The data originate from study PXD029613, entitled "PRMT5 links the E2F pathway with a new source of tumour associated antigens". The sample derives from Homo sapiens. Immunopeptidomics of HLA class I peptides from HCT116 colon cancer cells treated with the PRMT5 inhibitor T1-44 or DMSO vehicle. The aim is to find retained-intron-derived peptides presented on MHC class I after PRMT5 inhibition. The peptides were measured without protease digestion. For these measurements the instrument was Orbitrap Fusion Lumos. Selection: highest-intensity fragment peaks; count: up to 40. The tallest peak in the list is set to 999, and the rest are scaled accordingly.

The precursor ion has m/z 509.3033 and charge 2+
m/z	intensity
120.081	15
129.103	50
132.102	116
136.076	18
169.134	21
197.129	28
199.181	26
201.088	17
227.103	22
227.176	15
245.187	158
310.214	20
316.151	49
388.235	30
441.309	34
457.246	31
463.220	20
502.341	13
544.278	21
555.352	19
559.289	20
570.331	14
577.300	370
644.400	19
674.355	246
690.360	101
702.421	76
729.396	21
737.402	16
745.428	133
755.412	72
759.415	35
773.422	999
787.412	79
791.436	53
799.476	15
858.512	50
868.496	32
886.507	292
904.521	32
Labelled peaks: 120.081 imm(F) | 132.102 y1 | 169.134 int PV-CO | 197.129 int PV | 227.103 b2-NH3 | 227.176 y2-H2O | 245.187 y2 | 310.214 int PVL | 441.309 y4 | 559.289 b5-H2O | 577.300 b5 | 674.355 b6 | 745.428 a7 | 755.412 b7-H2O | 773.422 b7 | 858.512 a8 | 868.496 b8-H2O | 886.507 b8
Leading candidate: KDVSFPVLI 0.65; alternatively KTSPYPVIL 0.20
Different peptides fit this precursor.
Precursor neutral mass: 1016.592 Da